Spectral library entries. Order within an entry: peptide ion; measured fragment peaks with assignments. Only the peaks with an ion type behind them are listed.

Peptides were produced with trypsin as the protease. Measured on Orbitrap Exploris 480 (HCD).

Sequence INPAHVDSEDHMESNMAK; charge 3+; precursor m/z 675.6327
[
110.071 350 imm H
129.102 605 y1-H2O
130.086 113 y1-NH3
147.113 261 y1
200.139 134 a2
211.107 151 b2-NH3
218.150 104 y2
228.136 395 b2
306.156 129 internal PAH
599.922 1000 y16^3
637.937 270 y17^3
679.308 140 y6
697.271 120 y12^2
746.805 267 y13^2
810.348 197 y7
815.335 490 y14^2
850.852 176 y15^2
851.354 224 y15^2+i
899.379 830 y16^2
1393.535 142 y12
]
Est. probability: 99%

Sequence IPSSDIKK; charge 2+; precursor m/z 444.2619
[
129.102 359 y1-H2O
130.086 39 y1-NH3
147.113 101 y1
183.149 72 a2
185.092 34 internal PS
211.144 46 b2
242.186 39 internal IK
275.208 45 y2
378.716 101 y7-H2O^2
387.152 99 internal PSSD
387.721 1000 y7^2
388.291 58 y3
435.258 27 parent-H2O^2
472.241 28 a5
500.235 83 b5
590.349 58 y5
628.330 47 internal PSSDIK
659.374 28 y6-H2O
677.382 310 y6
756.421 26 y7-H2O
774.436 477 y7
]
Est. probability: 99%

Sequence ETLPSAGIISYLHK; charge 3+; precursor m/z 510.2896
[
102.055 199 a1
110.071 271 imm H
129.102 578 y1-H2O
136.076 233 imm Y
147.113 429 y1
213.087 317 b2-H2O
284.170 235 y2
313.150 194 internal PSAG
395.892 266 y11^3
426.235 269 internal PSAGI
593.335 1000 y11^2
647.353 523 y5
760.435 668 y6
930.539 258 y8
1001.576 232 y9
1088.611 309 y10
]
Est. probability: 90%